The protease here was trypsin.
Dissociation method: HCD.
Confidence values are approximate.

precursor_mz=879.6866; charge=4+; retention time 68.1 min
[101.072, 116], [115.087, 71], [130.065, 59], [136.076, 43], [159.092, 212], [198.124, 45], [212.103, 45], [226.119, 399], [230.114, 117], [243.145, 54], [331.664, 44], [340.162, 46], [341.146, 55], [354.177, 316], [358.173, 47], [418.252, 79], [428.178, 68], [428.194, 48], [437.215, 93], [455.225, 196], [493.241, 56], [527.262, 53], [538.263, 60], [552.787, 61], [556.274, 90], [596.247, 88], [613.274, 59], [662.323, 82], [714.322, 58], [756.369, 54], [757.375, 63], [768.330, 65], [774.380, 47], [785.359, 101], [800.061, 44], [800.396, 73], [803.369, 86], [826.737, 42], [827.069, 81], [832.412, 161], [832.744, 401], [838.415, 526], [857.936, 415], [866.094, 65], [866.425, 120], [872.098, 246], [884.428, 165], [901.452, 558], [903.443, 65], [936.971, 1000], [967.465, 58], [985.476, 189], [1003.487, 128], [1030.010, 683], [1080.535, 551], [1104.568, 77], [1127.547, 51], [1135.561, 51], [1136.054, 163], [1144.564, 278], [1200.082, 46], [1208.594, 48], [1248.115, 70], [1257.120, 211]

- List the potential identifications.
  QTQSWTAVTPQQTWASPAEVVDLTLDEDSRR
Match probability: 0.99

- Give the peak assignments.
  a1 101.072; immonium W 159.092; internal-PQ-CO 198.124; b2-H2O 212.103; internal-PQ 226.119; b2 230.114; y5 2+ 331.664; b3-H2O 340.162; b3-NH3 341.146; internal-PQQ 354.177; b3 358.173; y3 418.252; b4-NH3 428.178; internal-TPQQ 455.225; y9 2+ 552.787; b5-H2O 613.274; y5 662.323; b6-H2O 714.322; b7-H2O 785.359; b7 803.369; y22 3+ 838.415; y15 2+ 857.936; y23 3+ 872.098; b8-H2O 884.428; y16 2+ 901.452; y17 2+ 936.971; b9-H2O 985.476; b9 1003.487; y18 2+ 1030.010; y19 2+ 1080.535; y9 1104.568; y20-H2O 2+ 1135.561; y20-NH3 2+ 1136.054; y20 2+ 1144.564; y21-NH3 2+ 1200.082; y21 2+ 1208.594; y22-H2O 2+ 1248.115; y22 2+ 1257.120

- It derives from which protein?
  Protein ARK2N (ARK2N, Q96B23), residues 370 to 400.

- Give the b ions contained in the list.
  b2, b3, b7 and b9.